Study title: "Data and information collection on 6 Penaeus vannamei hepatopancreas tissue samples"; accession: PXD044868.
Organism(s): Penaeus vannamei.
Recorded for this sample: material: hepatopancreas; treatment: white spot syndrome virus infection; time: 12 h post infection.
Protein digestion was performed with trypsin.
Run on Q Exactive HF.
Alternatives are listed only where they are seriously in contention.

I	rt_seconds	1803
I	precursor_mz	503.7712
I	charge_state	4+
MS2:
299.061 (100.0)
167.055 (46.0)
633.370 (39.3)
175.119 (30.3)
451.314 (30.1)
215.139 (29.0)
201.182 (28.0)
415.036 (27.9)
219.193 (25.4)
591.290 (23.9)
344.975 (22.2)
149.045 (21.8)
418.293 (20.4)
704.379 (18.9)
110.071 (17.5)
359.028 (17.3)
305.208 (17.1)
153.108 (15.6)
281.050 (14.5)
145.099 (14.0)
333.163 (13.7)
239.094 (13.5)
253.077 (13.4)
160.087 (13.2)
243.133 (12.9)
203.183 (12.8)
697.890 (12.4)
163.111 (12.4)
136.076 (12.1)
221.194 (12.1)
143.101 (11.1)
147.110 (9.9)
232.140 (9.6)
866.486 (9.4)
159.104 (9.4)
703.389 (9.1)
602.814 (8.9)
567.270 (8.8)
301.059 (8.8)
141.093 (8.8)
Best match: (+304.21)-M(+15.99)DATVNELEHTK(+304.21), 45% or other, 55%
Precursor neutral mass: 2011.056 Da
Fragment ions: {"imm. H": 110.07, "y(1)": 451.31, "b(2)": 567.27}